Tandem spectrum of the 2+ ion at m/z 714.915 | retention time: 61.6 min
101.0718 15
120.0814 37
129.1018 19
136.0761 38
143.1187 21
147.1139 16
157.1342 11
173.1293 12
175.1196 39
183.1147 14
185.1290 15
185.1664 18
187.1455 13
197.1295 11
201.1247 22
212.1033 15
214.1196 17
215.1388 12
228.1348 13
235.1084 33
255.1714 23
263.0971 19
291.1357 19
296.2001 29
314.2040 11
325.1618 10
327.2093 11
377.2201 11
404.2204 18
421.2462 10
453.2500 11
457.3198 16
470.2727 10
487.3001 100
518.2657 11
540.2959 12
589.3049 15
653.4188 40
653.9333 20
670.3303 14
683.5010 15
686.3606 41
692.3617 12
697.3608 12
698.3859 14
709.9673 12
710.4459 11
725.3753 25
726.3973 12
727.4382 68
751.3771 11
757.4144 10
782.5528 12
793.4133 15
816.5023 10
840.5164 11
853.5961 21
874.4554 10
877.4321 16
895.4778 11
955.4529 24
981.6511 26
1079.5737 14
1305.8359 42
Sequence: (fo)-YVINAIPPTLTAK, probability 0.90
Molecular formula: C67H109N15O19; Calculated monoisotopic mass: 1427.8024 Da; Share of listed intensity explained: 19%; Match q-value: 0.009; Species: Homo sapiens
What each peak is: 727.4382 (y7); 136.0761 (imm Y); 201.1247 (y2-NH3); 291.1357 (b2); 129.1018 (y1-H2O); 404.2204 (b3); 147.1139 (y1); 589.3049 (b5); 518.2657 (b4); 840.5164 (y8)

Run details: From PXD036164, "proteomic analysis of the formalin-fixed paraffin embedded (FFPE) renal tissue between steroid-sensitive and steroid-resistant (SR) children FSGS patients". Source organism: Homo sapiens. The enzyme used for digestion was trypsin. Fragmentation was carried out by HCD, with Q Exactive HF as the instrument.